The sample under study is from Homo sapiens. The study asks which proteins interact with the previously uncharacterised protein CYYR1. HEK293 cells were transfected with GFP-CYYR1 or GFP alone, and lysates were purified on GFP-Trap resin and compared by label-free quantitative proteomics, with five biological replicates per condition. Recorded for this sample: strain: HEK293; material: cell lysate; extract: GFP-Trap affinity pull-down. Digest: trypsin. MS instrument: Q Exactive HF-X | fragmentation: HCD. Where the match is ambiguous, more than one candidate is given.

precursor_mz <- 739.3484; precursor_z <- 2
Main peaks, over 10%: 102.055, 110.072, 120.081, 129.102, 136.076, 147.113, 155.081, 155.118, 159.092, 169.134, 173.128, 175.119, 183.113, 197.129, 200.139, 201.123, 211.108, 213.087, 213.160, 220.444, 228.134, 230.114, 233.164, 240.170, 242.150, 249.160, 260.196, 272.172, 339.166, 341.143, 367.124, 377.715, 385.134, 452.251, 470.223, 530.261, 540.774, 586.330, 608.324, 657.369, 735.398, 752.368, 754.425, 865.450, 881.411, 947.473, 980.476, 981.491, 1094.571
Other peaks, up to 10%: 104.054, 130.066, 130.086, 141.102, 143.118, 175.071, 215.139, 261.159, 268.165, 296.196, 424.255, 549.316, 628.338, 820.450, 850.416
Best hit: (-17.03)-QESGIVEGAFSGWK (very likely, 90%)
Precursor mass error: -4.2 ppm
Cleavages seen: 5 of 13
From protein: DNA topoisomerase 2-binding protein 1 (TOPBP1, Q92547)
Protein positions: 1385-1398
Protein's organism: Homo sapiens
Precursor neutral mass: 1476.682 Da
Residues whose order the peaks leave open: Q1-G4, G8-W13
Identified fragments: 129.102 is y1-H2O; 120.081 is imm. F; 213.087 is a2; 147.113 is y1; 159.092 is imm. W; 102.055 is imm. E; 385.134 is b4; 881.411 is y8; 980.476 is y9; 367.124 is b4-H2O; 752.368 is y7; 130.086 is y1-NH3